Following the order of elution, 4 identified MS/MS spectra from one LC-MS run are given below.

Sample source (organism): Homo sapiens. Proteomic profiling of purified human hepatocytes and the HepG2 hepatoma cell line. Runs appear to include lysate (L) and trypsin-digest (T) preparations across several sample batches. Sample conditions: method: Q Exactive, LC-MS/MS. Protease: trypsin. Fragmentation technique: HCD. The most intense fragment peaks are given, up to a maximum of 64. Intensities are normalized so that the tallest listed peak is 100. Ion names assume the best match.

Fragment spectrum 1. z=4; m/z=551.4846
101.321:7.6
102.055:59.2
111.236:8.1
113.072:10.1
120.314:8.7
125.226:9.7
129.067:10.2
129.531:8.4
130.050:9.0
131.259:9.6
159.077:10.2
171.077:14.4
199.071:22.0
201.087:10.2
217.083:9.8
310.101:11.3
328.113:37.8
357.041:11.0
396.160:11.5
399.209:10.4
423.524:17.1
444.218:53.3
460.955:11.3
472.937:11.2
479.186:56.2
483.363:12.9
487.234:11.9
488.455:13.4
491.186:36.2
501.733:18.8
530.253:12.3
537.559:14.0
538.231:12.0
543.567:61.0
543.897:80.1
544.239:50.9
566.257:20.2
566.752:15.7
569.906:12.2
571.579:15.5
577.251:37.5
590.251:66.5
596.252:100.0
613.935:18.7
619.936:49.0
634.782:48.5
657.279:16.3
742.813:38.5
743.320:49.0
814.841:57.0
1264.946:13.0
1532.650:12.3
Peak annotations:
y17^3+ 596.25
y15^3+ iso1 543.90
y15^3+ 543.57
a1 102.06
y15^2+ 814.84
y8^2+ 444.22
y13^2+ iso1 743.32
y18^3+ 619.94
y11^2+ 634.78
y13^2+ 742.81
b3-H2O 328.11
y16^3+ 577.25
b2-H2O 199.07
y10^2+ 566.26
y9^2+ 501.73
y11^3+ 423.52
int. EA 201.09
int. GT 159.08
int. AG 129.07
b2 217.08
Proposed sequence: ESEAGTGSSEHEDGEREGSPR - 0.99
Share of listed intensity explained: 59% | Taxon: Homo sapiens | Precursor neutral mass: 2201.909 Da

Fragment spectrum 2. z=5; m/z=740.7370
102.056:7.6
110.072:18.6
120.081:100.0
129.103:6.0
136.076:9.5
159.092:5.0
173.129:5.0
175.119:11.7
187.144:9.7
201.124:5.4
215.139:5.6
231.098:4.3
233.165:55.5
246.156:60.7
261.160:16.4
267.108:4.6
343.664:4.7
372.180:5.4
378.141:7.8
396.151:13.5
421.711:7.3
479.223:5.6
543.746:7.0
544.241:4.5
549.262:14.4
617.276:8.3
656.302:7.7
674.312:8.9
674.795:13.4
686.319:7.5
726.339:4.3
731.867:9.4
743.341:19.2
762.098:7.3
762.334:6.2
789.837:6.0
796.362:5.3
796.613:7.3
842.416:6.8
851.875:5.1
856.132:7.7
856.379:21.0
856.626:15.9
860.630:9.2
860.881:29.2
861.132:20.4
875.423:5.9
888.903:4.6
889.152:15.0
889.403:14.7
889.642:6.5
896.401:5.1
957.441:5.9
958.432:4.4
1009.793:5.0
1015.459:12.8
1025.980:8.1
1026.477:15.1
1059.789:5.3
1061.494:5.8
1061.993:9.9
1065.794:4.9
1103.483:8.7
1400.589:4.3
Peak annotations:
F immonium 120.08
y2 246.16
a2 233.17
y7 743.34
H immonium 110.07
b2 261.16
b19^2+ iso1 1026.48
y5 549.26
int. EEH 396.15
y12^2+ 674.80
y29^3+ 1015.46
y1 175.12
b20^2+ iso1 1061.99
y11^2+ 617.28
b19^2+ 1025.98
int. EEH-H2O 378.14
b5 656.30
E immonium 102.06
y6 686.32
y8^2+ 421.71
y10^2+ 543.75
y8 842.42
y14^2+ 789.84
y9 957.44
b20^2+ 1061.49
y9^2+ 479.22
y7^2+ 372.18
y6^2+ 343.66
int. EH 267.11
int. TE 231.10
Proposed sequence: FLEEHPGGEEVLREQAGGDATEN[Deamidated]FEDVGHSTDAR - 0.85
Share of listed intensity explained: 62% | Taxon: Homo sapiens | Precursor neutral mass: 3698.649 Da

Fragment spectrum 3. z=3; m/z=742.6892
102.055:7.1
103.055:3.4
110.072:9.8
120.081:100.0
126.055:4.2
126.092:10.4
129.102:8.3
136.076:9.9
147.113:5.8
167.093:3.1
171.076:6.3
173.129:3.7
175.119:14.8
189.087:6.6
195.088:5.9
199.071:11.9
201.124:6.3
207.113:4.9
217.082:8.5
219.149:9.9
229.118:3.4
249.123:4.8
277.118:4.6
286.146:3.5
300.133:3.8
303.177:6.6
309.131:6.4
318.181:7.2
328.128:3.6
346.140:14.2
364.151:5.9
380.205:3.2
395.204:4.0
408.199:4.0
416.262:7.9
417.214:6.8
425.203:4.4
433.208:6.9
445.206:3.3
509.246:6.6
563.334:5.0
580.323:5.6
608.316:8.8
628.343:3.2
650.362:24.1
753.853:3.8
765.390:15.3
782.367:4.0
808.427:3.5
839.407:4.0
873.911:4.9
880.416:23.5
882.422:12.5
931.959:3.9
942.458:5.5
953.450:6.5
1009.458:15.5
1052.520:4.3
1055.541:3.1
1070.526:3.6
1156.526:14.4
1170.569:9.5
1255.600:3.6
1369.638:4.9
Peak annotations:
F immonium 120.08
y5 650.36
y7 880.42
y8 1009.46
y6 765.39
y1 175.12
y9 1156.53
b3-H2O 346.14
y15^2+ 882.42
b2-H2O 199.07
H immonium 110.07
b2 217.08
y3 416.26
a1 102.06
y2 303.18
a2 189.09
b9-H2O 953.45
int. GHN 309.13
int. SL 201.12
b3 364.15
int. GH 195.09
y4 563.33
y11 1369.64
y15-NH3^2+ 873.91
int. FE-CO 249.12
int. FE 277.12
b10-H2O 1052.52
b8-H2O 839.41
int. GHNV 408.20
y13^2+ 782.37
int. SLGH 395.20
y16^2+ 931.96
y12^2+ 753.85
int. SL-CO 173.13
b10 1070.53
y10 1255.60
b4-H2O 445.21
int. GH-CO 167.09
Proposed sequence: ESFVSLGHNVFEN[Deamidated]DSFLQR - 0.99
Share of listed intensity explained: 72% | Taxon: Homo sapiens | Precursor neutral mass: 2225.046 Da

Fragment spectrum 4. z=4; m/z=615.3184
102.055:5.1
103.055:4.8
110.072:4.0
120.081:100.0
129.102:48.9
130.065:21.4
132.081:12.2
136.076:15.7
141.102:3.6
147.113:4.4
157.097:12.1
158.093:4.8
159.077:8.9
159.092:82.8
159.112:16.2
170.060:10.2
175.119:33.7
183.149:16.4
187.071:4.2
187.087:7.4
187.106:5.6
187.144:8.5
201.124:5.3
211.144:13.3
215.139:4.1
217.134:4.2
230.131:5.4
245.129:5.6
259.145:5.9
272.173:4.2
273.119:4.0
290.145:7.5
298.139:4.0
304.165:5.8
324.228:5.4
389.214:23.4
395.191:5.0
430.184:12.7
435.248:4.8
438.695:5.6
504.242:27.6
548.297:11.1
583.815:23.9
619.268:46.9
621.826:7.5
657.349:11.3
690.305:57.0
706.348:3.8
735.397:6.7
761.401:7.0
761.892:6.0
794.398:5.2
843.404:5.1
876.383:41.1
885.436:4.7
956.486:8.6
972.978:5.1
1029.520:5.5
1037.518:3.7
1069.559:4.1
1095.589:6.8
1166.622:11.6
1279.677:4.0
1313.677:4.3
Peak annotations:
F immonium 120.08
W immonium 159.09
y6 690.31
a2 129.10
y5 619.27
y7 876.38
y1 175.12
y4 504.24
y3 389.21
int. PL-CO 183.15
Y immonium 136.08
int. PL 211.14
y7-NH3^2+ 430.18
b2 157.10
int. AD-CO 159.08
y2 290.15
b13^2+ 735.40
b3 304.17
y7^2+ 438.70
int. FP 245.13
y17^2+ 1029.52
int. PLL 324.23
y16^2+ 972.98
E immonium 102.06
int. PPEA 395.19
y1-NH3 158.09
int. AD 187.07
int. FP-CO 217.13
y2-NH3 273.12
int. PEA 298.14
Proposed sequence: GVFPLLYREPPEAIWADDVDR - 0.99
Share of listed intensity explained: 71% | Taxon: Homo sapiens | Precursor neutral mass: 2457.244 Da